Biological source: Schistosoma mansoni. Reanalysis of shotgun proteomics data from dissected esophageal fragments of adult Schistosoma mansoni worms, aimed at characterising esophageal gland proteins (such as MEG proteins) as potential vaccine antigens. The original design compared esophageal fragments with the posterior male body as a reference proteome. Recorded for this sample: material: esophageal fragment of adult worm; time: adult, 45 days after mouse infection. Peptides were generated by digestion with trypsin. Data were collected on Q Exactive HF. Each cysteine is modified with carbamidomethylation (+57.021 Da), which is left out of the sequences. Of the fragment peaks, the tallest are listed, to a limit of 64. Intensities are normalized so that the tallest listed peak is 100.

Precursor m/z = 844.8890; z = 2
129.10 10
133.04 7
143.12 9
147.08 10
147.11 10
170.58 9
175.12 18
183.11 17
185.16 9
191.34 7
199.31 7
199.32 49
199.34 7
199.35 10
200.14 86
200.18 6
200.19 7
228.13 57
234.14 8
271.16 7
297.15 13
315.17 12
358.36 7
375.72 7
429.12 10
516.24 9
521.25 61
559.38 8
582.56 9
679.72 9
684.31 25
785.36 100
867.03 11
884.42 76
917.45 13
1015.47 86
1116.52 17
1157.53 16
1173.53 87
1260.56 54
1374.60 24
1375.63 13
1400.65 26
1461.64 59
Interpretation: NLSNSGTMVTYGGMTR [99%]
Elemental formula: C68H113N21O25S2 | Cleavages seen: 11 of 15 | Measured neutral mass: 1687.763 Da | Stretches of unproven order: N1-L2, G12-T15
Interpreted peaks: 175.12 -> y(1) +R | 521.25 -> y(5) | 684.31 -> y(6) +Y | 785.36 -> y(7) +T | 884.42 -> y(8) +V | 1015.47 -> y(9) +M | 1116.52 -> y(10) +T | 1173.53 -> y(11) +G | 1260.56 -> y(12) +S | 1374.60 -> y(13) +N | 1461.64 -> y(14) +S | 228.13 -> b(2) +NL | 315.17 -> b(3) +S | 516.24 -> b(5) +NS | 297.15 -> b(3)-H2O | 200.14 -> a(2)